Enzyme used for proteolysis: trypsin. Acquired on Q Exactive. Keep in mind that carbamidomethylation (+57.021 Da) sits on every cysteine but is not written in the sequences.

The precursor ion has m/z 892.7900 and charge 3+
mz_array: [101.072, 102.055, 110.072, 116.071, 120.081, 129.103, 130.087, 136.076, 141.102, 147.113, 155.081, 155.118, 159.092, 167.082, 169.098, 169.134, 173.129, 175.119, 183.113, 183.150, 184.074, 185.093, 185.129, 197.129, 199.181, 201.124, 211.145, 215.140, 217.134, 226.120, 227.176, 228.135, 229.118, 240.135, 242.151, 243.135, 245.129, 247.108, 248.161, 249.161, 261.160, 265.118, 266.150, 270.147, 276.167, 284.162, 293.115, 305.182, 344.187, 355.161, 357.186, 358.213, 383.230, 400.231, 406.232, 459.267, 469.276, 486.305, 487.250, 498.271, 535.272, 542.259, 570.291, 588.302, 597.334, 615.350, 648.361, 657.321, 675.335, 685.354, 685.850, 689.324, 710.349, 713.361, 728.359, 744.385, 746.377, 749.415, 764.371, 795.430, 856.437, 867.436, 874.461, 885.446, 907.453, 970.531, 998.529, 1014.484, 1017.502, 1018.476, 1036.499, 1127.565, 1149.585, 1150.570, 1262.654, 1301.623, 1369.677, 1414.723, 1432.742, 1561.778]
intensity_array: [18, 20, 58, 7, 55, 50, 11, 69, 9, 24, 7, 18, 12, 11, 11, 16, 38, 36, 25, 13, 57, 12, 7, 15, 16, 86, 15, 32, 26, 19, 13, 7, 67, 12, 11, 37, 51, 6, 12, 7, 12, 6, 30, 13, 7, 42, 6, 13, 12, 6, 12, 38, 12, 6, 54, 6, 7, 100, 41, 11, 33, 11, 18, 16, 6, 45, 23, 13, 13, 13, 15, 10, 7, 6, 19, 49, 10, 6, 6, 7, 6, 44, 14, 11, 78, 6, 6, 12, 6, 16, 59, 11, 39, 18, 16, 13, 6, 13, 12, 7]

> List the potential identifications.
LSTVELFTSHEGLLLEYEEPLTR (0.90)

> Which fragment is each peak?
ion	m/z
immonium E	102.055
immonium H	110.072
immonium F	120.081
immonium Y	136.076
a2	173.129
y1	175.119
b2-H2O	183.113
int(PL-CO)	183.150
int(LT-H2O)	197.129
int(LL-CO)	199.181
b2	201.124
int(PL)	211.145
int(LT)	215.140
int(LL)	227.176
int(VE)	229.118
int(EL)	243.135
int(LF)	261.160
int(EY-CO)	265.118
y2	276.167
b3-H2O	284.162
int(EY)	293.115
b4-H2O	383.230
y4-NH3	469.276
y4	486.305
y5-H2O	597.334
y5	615.350
y6	744.385
y7	907.453
y17^2	1017.502
y8-H2O	1018.476
y8	1036.499
y9	1149.585
y10	1262.654
b12	1301.623
b13	1414.723
y12	1432.742

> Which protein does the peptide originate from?
Phospho-2-dehydro-3-deoxyheptonate aldolase (aro-8, P80576), residues 229 to 251.

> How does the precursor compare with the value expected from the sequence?
Theoretical m/z = 892.7971, thus error = -7.9 ppm.

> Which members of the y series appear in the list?
y1, y2, y4, y5, y6, y7, y8, y9, y10, y12 and y17.